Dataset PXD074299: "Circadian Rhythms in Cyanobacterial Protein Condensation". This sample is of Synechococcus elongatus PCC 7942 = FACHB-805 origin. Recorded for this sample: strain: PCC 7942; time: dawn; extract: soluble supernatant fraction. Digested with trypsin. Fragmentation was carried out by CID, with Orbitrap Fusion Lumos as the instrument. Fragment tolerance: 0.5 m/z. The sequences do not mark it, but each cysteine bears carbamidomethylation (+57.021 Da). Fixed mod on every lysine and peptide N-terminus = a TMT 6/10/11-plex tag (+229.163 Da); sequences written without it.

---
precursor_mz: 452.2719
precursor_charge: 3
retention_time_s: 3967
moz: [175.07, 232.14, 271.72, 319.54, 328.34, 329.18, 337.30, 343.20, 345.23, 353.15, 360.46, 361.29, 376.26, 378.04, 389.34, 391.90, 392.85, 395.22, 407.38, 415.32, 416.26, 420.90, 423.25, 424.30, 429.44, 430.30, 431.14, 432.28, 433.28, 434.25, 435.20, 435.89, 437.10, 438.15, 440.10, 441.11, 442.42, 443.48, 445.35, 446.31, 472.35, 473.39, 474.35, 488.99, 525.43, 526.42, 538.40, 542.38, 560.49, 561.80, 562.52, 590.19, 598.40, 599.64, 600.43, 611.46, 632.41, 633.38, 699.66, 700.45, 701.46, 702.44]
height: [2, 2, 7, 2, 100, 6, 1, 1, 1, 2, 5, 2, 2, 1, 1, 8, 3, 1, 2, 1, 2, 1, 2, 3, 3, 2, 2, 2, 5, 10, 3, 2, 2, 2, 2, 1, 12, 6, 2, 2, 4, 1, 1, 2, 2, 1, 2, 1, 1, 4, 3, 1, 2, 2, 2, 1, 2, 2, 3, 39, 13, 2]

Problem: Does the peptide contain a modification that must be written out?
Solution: The answer is no.

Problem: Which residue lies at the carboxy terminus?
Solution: R = arginine.

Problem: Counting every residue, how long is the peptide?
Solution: It has 9 residues.

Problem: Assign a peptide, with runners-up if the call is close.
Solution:
1. IEIDIPNRR (confident)

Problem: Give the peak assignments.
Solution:
| m/z | ion |
|---|---|
| 175.07 | y(1) |
| 271.72 | y(4)²⁺ |
| 328.34 | y(5)²⁺ |
| 442.42 | y(7)²⁺ |
| 445.35 | y(3) |
| 472.35 | b(2) |
| 473.39 | b(2) iso1 |
| 700.45 | b(4) |
| 701.46 | b(4) iso1 |

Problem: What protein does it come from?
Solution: Dihydroxy-acid dehydratase (ilvD, Q31QL1), residues 548 to 556.

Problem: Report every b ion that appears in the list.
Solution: b2 and b4.

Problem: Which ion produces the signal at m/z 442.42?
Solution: m/z 442.42 is due to y(7)²⁺, that is, the last 7 residues (IDIPNRR), charge 2+.